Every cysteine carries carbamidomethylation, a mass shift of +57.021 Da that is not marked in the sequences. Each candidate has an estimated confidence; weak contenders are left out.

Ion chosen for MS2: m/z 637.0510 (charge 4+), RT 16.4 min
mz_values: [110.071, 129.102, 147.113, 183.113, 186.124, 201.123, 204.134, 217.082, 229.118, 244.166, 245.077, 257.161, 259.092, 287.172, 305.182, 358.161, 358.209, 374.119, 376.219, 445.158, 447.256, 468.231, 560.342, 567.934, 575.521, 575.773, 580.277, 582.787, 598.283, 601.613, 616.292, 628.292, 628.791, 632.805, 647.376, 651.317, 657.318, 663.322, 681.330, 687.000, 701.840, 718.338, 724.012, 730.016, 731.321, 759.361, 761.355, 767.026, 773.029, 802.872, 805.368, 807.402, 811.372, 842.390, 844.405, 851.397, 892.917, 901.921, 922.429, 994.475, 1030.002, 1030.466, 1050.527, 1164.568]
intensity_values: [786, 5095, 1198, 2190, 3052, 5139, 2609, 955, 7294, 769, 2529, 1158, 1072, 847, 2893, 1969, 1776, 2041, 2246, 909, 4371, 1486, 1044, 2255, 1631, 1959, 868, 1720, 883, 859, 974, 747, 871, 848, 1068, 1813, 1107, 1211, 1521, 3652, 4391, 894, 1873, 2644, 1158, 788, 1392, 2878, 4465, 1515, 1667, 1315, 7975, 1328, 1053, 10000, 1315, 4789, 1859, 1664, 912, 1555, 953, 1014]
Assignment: LDEEAGKTPSDTHNKDCSIAATGK (0.99)
Mass error: -0.5 ppm; Explained intensity: 81%; Cleavages seen: 22 of 23; Stretches of unproven order: G6-K7
Identified fragments:
y1 147.11
y2 204.13
y3 305.18
y4 376.22
y5 447.26
y6 560.34
y7 647.38
y8 807.40
y9 922.43
y10 1050.53
y11 1164.57
y11 2+ 582.79
y12 2+ 651.32
y13 2+ 701.84
y13 3+ 468.23
y14 2+ 759.36
y15 2+ 802.87
y16 2+ 851.40
y16 3+ 567.93
y17 2+ 901.92
y17 3+ 601.61
y19 2+ 994.48
y19 3+ 663.32
y20 2+ 1030.00
y20 3+ 687.00
y21 3+ 730.02
y22 3+ 773.03
y23 3+ 811.37
b2 229.12
b3 358.16
b8 844.41
y1-H2O 129.10
y2-H2O 186.12
y3-H2O 287.17
y4-H2O 358.21
y16-H2O 2+ 842.39
y17-H2O 2+ 892.92
a2 201.12
int(DT) 217.08
int(DE) 245.08
int(AGK) 257.16
int(EE) 259.09
int(DEE) 374.12
int(DEEA) 445.16
imm H 110.07

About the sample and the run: The sample: run type: standard. Fragment ions were generated by HCD. These are synthetic peptides, not a digest.